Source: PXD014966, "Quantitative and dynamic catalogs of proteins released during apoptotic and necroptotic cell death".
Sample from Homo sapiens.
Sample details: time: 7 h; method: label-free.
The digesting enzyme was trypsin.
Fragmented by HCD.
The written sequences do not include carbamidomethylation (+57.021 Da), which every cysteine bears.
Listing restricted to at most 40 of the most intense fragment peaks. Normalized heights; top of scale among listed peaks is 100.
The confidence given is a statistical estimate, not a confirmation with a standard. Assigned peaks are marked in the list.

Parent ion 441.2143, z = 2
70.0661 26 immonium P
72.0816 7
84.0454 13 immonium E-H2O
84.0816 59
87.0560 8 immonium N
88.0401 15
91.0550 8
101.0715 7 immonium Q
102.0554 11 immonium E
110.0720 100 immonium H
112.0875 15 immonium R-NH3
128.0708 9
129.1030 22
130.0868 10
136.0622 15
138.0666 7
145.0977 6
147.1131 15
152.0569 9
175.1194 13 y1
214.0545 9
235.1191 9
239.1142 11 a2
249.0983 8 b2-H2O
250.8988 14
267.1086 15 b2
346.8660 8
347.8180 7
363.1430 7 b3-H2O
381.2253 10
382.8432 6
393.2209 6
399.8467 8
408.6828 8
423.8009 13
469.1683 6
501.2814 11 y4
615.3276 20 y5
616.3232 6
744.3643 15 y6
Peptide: HENPQTR (confident)
Molecular formula: C35H56N14O13
Calculated monoisotopic mass: 880.4151 Da
Error: -1.2 ppm
Intensity explained: 49%
Species: Homo sapiens